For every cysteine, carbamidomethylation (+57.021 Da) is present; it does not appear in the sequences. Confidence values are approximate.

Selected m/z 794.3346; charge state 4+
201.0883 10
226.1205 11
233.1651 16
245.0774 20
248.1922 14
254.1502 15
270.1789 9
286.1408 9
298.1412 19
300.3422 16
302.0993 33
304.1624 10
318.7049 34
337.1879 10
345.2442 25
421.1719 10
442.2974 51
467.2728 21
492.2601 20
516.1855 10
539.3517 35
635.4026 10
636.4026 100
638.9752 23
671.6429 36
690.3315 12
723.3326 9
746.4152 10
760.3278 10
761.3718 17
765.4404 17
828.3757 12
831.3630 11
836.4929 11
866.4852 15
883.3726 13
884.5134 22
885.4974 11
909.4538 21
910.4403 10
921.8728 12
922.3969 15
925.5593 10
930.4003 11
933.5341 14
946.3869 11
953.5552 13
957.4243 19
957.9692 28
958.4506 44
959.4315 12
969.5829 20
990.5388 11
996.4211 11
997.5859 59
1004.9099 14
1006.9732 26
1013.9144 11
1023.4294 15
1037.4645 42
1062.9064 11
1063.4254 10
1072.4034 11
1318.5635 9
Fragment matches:
m/z 248.1922: y2
m/z 345.2442: y3
m/z 442.2974: y4
m/z 539.3517: y5
m/z 270.1789: y5²⁺
m/z 636.4026: y6
m/z 318.7049: y6²⁺
m/z 765.4404: y7
m/z 836.4929: y8
m/z 933.5341: y9
m/z 467.2728: y9²⁺
m/z 302.0993: b3
m/z 1037.4645: b9
m/z 1318.5635: b12-H3PO4
m/z 921.8728: b16-H3PO4²⁺
m/z 1072.4034: b19-H3PO4²⁺
m/z 226.1205: int. GPA
m/z 298.1412: int. PAE
Call: ADDFPVR[+6.0201]DDPS[+79.9663]DVT[+79.9663]DEDEGPAEPPPPPK[+4.0251] (90%)
Modifications: a heavy SILAC label on R7, phosphorylation on S11, phosphorylation on T14 and a SILAC label on K28; Chemical formula: C123[13C]6H188[2H]4N32O57P2; Calculated mass: 3173.3037 Da; Mass error: +1.8 ppm; Intensity explained: 39%; Cleavages seen: 10 of 27; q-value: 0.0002

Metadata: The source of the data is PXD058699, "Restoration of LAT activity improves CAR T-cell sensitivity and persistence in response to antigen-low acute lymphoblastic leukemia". The material is from Homo sapiens. The sample: strain: Jurkat (CD22BBz CAR clone) co-incubated with NALM6; material: cells; time: 15 min co-incubation; extract: phosphopeptides (TiO2 and Fe-NTA enrichment); fraction: high pH fraction 6. The protease used was trypsin. Fragmentation by HCD; spectra measured on Q Exactive HF-X.